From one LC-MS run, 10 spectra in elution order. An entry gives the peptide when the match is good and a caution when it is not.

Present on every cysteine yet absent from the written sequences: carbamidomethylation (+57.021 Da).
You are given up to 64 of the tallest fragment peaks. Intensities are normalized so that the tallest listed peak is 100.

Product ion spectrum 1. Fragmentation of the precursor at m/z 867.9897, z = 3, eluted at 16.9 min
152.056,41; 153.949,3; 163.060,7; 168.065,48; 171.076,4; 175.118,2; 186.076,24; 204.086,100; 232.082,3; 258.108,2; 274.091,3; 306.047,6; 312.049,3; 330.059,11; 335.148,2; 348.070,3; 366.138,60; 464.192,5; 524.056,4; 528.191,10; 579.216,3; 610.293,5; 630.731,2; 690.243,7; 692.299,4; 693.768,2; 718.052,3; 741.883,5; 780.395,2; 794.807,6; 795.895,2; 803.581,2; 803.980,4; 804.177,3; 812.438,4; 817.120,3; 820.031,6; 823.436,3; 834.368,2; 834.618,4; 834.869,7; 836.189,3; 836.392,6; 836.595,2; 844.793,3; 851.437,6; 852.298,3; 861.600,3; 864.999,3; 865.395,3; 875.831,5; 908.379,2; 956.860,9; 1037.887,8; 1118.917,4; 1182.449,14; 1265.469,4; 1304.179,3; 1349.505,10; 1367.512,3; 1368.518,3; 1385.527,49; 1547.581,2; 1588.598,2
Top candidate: NCTDIDECR carrying about 1420 Da of N-glycan of unsettled composition, probability 90%
Peak identities: [(204.086, "HexNAc"), (366.138, "HexHexNAc"), (1385.527, "Y1"), (168.065, "HexNAc-2H2O"), (186.076, "HexNAc-H2O"), (1182.449, "Y0"), (528.191, "Hex2HexNAc"), (956.860, "Y4 2+"), (1037.887, "Y5 2+"), (794.807, "Y2 2+"), (875.831, "Y3 2+"), (464.192, "y3"), (692.299, "y5"), (579.216, "y4"), (335.148, "y2"), (175.118, "y1"), (908.379, "y7"), (1588.598, "Y2")]

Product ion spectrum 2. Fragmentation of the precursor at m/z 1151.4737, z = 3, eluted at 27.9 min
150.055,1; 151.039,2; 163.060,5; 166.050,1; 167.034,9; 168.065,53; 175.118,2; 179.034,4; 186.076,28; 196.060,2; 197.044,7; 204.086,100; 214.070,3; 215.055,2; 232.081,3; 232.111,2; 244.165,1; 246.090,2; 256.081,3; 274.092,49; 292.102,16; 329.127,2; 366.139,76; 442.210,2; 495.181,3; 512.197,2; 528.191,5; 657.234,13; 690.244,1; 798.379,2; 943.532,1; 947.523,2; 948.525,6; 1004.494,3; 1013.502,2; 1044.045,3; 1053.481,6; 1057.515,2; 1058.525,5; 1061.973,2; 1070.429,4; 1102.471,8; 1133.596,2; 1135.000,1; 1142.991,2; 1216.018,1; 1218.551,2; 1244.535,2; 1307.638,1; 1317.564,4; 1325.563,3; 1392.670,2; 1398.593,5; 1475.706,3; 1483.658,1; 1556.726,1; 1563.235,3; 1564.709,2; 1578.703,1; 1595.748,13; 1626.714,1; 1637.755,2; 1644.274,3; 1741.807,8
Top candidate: none found

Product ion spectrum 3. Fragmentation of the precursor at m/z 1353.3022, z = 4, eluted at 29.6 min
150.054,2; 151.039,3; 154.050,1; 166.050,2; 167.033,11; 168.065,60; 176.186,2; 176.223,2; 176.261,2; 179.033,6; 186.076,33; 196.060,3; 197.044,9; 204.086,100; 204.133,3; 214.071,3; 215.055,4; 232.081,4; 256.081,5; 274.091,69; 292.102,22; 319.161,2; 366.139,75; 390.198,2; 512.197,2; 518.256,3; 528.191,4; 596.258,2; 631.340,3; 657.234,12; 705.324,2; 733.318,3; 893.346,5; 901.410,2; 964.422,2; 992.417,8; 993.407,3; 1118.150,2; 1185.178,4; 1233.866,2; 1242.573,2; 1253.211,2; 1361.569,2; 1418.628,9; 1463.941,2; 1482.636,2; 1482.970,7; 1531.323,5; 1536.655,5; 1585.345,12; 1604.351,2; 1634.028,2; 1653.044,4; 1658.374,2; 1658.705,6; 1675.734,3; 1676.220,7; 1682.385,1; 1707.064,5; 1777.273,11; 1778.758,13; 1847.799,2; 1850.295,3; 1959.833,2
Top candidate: LGCQHHCVPTLDGPTCYCN[Glycan:HexNAc4Hex5Fuc1NeuAc1]SSFQLQADGK, probability 90%
Peak identities: [(204.086, "HexNAc"), (366.139, "HexHexNAc"), (274.091, "NeuAc-H2O"), (168.065, "HexNAc-2H2O"), (186.076, "HexNAc-H2O"), (292.102, "NeuAc"), (1778.758, "y15"), (657.234, "HexHexNAcNeuAc"), (1777.273, "Y1 2+"), (1418.628, "b12"), (992.417, "b8"), (893.346, "b7"), (528.191, "Hex2HexNAc"), (1185.178, "Y1 3+"), (733.318, "b6"), (204.133, "y2"), (1850.295, "Y1+Fuc 2+"), (1675.734, "Y0 2+"), (631.340, "y6"), (518.256, "y5"), (964.422, "a8"), (390.198, "y4"), (512.197, "HexHexNAcFuc"), (1233.866, "Y1+Fuc 3+"), (1959.833, "Y3 2+"), (319.161, "y3"), (596.258, "b5"), (705.324, "a6")]

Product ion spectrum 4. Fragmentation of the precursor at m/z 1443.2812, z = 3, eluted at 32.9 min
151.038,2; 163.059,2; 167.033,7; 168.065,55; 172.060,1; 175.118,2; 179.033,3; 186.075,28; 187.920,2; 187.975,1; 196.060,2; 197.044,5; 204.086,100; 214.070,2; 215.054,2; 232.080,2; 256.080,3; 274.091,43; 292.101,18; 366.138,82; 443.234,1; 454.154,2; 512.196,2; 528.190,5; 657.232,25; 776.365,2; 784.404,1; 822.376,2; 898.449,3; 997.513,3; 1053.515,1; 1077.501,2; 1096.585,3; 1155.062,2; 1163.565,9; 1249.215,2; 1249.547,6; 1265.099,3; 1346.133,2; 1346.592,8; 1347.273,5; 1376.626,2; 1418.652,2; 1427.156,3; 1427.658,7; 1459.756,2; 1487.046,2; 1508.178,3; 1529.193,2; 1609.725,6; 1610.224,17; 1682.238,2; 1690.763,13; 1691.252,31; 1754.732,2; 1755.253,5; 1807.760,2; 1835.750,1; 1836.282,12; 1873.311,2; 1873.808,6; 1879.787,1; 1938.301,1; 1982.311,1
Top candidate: EGYSNISYIVVNHQGISSR carrying about 2205 Da of N-glycan of unsettled composition, probability 90%
Peak identities: [(204.086, "HexNAc"), (366.138, "HexHexNAc"), (168.065, "HexNAc-2H2O"), (274.091, "NeuAc-H2O"), (186.075, "HexNAc-H2O"), (657.232, "HexHexNAcNeuAc"), (292.101, "NeuAc"), (1163.565, "Y1 2+"), (1427.658, "Y4 2+ M+1"), (528.190, "Hex2HexNAc"), (1427.156, "Y4 2+"), (1096.585, "y10"), (1265.099, "Y2 2+"), (997.513, "y9"), (898.449, "y8"), (1508.178, "Y5 2+"), (1459.756, "y13"), (1346.133, "Y3 2+"), (175.118, "y1"), (784.404, "y7")]

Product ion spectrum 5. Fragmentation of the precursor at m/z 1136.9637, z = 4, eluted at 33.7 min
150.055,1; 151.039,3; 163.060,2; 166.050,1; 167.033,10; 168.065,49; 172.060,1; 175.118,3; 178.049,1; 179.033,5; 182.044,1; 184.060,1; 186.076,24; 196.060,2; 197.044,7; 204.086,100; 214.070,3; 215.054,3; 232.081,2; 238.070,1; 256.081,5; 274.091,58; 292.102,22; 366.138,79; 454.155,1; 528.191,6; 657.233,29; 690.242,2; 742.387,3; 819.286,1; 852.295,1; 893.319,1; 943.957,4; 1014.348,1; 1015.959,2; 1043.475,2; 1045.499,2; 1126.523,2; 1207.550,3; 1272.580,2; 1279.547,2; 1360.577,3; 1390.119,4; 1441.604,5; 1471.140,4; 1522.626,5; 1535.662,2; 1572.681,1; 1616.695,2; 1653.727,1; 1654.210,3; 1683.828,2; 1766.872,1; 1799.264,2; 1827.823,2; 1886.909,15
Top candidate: none found

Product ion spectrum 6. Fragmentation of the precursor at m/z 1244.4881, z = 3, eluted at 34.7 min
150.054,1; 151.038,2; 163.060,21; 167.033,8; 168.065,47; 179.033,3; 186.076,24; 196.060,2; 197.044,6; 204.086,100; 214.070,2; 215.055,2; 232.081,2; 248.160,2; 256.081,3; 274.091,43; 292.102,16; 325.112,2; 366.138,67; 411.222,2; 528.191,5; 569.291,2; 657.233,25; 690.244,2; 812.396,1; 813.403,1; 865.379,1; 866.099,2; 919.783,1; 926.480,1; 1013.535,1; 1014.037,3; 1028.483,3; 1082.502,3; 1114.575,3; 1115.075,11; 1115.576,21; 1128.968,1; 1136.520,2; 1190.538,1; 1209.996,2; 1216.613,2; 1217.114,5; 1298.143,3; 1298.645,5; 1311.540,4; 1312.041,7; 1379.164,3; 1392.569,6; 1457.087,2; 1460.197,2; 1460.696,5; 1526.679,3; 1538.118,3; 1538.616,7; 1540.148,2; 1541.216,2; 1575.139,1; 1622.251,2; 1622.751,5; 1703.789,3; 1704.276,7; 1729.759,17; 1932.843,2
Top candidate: no confident match

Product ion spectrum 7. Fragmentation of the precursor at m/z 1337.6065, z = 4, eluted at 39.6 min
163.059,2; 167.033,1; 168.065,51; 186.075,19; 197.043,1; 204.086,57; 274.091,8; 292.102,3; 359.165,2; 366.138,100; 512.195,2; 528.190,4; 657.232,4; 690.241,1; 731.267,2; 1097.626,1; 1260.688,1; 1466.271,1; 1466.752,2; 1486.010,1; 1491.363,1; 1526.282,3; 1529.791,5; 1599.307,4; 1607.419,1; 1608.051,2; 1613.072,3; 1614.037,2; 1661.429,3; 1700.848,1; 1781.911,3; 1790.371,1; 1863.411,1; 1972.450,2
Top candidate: unknown

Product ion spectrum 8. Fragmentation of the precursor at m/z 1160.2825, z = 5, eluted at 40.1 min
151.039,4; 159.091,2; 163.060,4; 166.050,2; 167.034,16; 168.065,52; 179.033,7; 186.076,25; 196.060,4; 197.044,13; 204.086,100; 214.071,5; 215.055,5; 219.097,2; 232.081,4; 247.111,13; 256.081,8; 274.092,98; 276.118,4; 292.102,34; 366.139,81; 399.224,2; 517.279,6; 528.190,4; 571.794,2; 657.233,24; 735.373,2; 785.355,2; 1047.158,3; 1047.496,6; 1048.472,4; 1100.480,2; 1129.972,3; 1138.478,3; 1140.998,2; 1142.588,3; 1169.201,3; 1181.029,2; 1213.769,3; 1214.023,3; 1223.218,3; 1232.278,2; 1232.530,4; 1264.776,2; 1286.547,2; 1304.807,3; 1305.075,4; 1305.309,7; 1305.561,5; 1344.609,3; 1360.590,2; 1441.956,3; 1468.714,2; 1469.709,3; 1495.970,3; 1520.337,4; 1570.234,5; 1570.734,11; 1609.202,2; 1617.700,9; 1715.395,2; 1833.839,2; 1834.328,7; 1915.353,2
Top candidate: unknown

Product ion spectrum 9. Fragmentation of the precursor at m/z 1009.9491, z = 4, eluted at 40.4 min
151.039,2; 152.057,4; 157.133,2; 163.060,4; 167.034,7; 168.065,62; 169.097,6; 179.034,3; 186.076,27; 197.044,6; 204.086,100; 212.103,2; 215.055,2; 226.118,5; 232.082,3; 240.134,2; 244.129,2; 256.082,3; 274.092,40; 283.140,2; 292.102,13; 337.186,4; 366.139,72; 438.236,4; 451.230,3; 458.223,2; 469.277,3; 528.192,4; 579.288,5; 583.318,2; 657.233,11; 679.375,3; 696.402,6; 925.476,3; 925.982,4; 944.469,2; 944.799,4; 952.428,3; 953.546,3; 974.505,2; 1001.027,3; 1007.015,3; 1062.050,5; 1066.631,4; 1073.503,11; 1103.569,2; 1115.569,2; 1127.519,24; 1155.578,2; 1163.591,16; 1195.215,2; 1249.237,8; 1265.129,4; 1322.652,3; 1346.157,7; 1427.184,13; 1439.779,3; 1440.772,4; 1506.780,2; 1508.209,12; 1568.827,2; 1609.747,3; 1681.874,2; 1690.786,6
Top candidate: unidentified

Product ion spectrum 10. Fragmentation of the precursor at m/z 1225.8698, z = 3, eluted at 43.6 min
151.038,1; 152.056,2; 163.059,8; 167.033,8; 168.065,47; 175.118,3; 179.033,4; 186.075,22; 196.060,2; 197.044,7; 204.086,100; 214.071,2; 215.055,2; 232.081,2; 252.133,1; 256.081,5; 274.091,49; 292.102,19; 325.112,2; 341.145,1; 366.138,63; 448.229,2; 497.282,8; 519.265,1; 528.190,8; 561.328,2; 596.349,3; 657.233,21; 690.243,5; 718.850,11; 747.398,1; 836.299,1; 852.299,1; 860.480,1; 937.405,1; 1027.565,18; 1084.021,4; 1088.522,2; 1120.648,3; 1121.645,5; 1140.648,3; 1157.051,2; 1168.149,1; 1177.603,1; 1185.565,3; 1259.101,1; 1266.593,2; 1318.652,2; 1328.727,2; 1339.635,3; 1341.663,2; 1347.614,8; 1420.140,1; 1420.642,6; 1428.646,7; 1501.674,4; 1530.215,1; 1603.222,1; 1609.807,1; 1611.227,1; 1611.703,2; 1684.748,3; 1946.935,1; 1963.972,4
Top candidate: DFVNCSTLPALNLASWR, glycosylated (about 1712 Da of glycan, composition uncertain), probability 90%
Peak identities: [(204.086, "HexNAc"), (366.138, "HexHexNAc"), (168.065, "HexNAc-2H2O"), (186.075, "HexNAc-H2O"), (1027.565, "y9"), (528.190, "Hex2HexNAc"), (1347.614, "Y4 2+"), (1428.646, "Y5 2+"), (1084.021, "Y1 2+"), (1963.972, "Y0"), (175.118, "y1"), (1140.648, "y10"), (1185.565, "Y2 2+"), (1266.593, "Y3 2+"), (448.229, "y3"), (1328.727, "y12"), (1157.051, "Y1+Fuc 2+"), (937.405, "b8"), (519.265, "y4")]

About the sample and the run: The peptides come from proteins digested with trypsin. Which fragmentation method? HCD.